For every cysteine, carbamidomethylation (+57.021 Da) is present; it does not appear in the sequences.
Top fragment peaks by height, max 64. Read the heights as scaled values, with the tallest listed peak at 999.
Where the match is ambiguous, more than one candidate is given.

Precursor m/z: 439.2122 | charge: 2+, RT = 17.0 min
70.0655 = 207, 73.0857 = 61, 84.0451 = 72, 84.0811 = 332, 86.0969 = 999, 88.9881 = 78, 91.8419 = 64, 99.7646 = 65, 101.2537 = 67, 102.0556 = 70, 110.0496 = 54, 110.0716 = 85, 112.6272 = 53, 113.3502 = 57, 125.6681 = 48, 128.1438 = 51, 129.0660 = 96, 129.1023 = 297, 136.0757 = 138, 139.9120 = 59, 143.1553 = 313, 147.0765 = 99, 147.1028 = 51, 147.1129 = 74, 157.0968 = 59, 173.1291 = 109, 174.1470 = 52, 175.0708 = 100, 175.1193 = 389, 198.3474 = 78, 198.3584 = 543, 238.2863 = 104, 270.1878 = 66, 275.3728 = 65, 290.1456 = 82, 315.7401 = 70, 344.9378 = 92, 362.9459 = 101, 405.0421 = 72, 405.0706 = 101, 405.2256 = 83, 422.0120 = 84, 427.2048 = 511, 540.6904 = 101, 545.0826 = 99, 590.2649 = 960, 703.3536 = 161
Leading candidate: SSLYHDR
How sure: 0.99
Lower-ranked matches: none in contention
Modifications: none
Formula: C37H56N12O13
Theoretical neutral mass: 876.4090 Da
Precursor error: +1.0 ppm
Share of listed intensity explained: 47%
Bonds covered: 5 of 6
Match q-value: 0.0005
Measured neutral mass: 876.410 Da
Residues the ladder does not order: none
Fragment assignments: y1 (175.1193) | y2 (290.1456) | y3 (427.2048) | y4 (590.2649) | y5 (703.3536) | b2 (175.0708) | a2 (147.0765) | imm L/I (86.0969) | imm H (110.0716) | imm Y (136.0757)

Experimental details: Origin (species): Schistosoma mansoni. Conditions of this sample: material: esophageal fragment; time: adult, 45 days after mouse infection. Digestion was done with trypsin.